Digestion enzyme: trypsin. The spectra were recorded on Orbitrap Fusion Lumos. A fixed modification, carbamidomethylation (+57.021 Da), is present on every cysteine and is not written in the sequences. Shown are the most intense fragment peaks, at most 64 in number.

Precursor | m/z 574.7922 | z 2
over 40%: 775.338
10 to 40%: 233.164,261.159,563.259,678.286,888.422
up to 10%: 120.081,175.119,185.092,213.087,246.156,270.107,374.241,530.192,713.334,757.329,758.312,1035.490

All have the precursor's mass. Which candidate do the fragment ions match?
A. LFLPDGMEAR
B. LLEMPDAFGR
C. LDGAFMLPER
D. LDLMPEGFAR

Selected: A, LFLPDGMEAR.

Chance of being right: 0.99
Fragment annotation:
ion	m/z
immonium F	120.081
y1	175.119
int(PD-CO)	185.092
int(PD)	213.087
a2	233.164
y2	246.156
b2	261.159
int(PDG)	270.107
b3	374.241
int(PDGME)	530.192
y5	563.259
y6	678.286
y7-H2O	757.329
y7-NH3	758.312
y7	775.338
y8	888.422
y9	1035.490